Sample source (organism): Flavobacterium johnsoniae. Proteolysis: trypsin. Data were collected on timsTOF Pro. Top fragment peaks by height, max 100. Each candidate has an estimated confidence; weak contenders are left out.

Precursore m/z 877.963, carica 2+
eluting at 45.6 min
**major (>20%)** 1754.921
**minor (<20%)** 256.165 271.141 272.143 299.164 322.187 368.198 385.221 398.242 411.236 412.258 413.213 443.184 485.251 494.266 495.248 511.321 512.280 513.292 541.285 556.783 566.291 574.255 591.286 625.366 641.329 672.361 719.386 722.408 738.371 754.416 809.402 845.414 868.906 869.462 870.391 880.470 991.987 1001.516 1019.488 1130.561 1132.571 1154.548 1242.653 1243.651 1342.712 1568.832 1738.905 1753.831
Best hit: NAAGVVIQ(+0.98)PNAKPGDFR
Certainty: highly likely, 90%
PTMs: deamidation on Q8; Formula: C77H123N23O24; Calculated monoisotopic mass: 1753.9111 Da; Matched intensity: 77%; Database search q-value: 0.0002; Source protein: TonB-linked outer membrane protein, SusC/RagA family (SAMN05444388_101374, A0A1M5GE35); Position in protein: 845-861; Observed mass: 1753.911 Da; Order not shown by the fragments: N1-V5, P9-A11, P13-D15, F16-R17
Ions assigned:
ion	m/z
parent	1754.921
y9	1001.516
y2	322.187
b6	512.280
y5	591.286
y11	1243.651
b7	625.366
b5	413.213
b6-18	494.266
y6	719.386
y10	1130.561
y12	1342.712
a5	385.221
internal GVV	256.165
b8	754.416
b6-17	495.248
y10-18^2	556.783
parent-17^2	869.462
y5-17	574.255
internal PNAK	411.236